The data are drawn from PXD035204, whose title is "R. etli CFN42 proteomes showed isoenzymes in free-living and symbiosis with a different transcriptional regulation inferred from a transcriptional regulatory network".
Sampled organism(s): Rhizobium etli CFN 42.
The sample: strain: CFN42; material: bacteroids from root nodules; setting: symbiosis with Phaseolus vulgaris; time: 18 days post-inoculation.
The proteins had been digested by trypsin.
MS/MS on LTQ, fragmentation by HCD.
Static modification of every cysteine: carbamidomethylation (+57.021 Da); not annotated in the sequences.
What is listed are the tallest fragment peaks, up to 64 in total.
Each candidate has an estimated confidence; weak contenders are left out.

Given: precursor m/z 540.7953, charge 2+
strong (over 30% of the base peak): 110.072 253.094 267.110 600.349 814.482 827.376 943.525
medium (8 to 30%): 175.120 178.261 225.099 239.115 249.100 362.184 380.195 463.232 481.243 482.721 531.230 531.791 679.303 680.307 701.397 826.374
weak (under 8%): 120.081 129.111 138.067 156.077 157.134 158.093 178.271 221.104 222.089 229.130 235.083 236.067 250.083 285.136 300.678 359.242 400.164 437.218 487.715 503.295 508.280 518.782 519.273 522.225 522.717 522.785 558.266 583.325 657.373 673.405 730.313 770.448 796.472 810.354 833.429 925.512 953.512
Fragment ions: 175.120 y1 | 359.242 y3 | 503.295 y5 | 600.349 y6 | 300.678 y6 2+ | 701.397 y7 | 814.482 y8 | 943.525 y9 | 267.110 b2 | 380.195 b3 | 481.243 b4 | 158.093 y1-NH3 | 229.130 y2-NH3 | 583.325 y6-NH3 | 796.472 y8-H2O | 925.512 y9-H2O | 249.100 b2-H2O | 362.184 b3-H2O | 463.232 b4-H2O | 239.115 a2 | 531.791 precursor-H2O 2+ | 110.072 imm. H
Putative peptide: HELTPSGLAR
Confidence: 99%
Modifications: none
Molecular formula: C46H77N15O15
Precursor mass error: +3.4 ppm
Protein match: Transcriptional regulator protein (RHE_CH00536, Q2KCT2)
Taxon: Rhizobium etli
Likely co-fragmented peptide: DHFCCALR, charge 2, m/z 539.73; its peaks: 253.094 b2 | 400.164 b3 | 519.273 y4 | 679.303 y5 | 826.374 y6